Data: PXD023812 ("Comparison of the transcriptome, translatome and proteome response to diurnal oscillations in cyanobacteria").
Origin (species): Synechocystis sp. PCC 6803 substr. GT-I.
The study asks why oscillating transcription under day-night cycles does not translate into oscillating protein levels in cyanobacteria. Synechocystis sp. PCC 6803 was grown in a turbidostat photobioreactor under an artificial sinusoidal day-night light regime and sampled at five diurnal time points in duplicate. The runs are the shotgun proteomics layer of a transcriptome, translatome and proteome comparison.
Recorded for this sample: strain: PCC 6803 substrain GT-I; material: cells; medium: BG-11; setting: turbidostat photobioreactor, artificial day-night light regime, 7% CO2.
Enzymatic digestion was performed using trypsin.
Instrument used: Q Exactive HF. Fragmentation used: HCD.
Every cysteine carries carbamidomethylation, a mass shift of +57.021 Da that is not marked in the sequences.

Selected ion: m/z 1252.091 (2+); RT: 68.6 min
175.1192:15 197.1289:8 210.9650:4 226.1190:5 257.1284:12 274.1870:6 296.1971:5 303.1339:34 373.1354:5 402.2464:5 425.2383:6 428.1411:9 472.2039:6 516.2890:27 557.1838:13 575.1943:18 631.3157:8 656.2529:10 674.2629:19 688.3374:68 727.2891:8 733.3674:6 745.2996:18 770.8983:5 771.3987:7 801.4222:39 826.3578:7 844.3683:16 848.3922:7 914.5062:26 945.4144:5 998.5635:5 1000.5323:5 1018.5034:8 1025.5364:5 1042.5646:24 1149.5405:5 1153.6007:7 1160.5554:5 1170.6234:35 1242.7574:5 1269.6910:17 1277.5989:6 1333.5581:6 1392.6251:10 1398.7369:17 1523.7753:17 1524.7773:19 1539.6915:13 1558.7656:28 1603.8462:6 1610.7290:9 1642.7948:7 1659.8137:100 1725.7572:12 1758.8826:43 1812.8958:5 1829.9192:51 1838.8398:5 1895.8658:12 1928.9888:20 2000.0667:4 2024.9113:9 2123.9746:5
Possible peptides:
  N(deam)SAGN(deam)EVAVTCEVQQLLGDNQVR (confident)
Explained intensity: 72% | Bonds covered: 17 of 22 | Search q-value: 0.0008 | From protein: ATP synthase subunit beta (atpD, P26527) | Protein's organism: Synechocystis sp. | Order taken from the database: N1-E6
Marked peaks: [(1659.8137, "y(14)"), (688.3374, "y(6)"), (1829.9192, "y(16)"), (1758.8826, "y(15)"), (801.4222, "y(7)"), (1170.6234, "y(10)"), (1558.7656, "y(13)"), (516.2890, "y(4)"), (914.5062, "y(8)"), (1042.5646, "y(9)"), (1928.9888, "y(17)"), (674.2629, "b(7)"), (745.2996, "b(8)"), (575.1943, "b(6)"), (1398.7369, "y(12)"), (1269.6910, "y(11)"), (844.3683, "b(9)"), (175.1192, "y(1)"), (557.1838, "b(6)-H2O"), (656.2529, "b(7)-H2O"), (428.1411, "b(5)-H2O"), (631.3157, "y(5)"), (727.2891, "b(8)-H2O"), (826.3578, "b(9)-H2O"), (1642.7948, "y(14)-NH3"), (1153.6007, "y(10)-NH3"), (274.1870, "y(2)"), (1333.5581, "b(13)"), (1812.8958, "y(16)-NH3"), (402.2464, "y(3)"), (373.1354, "internal AGN(deam)E"), (945.4144, "b(10)"), (1025.5364, "y(9)-NH3")]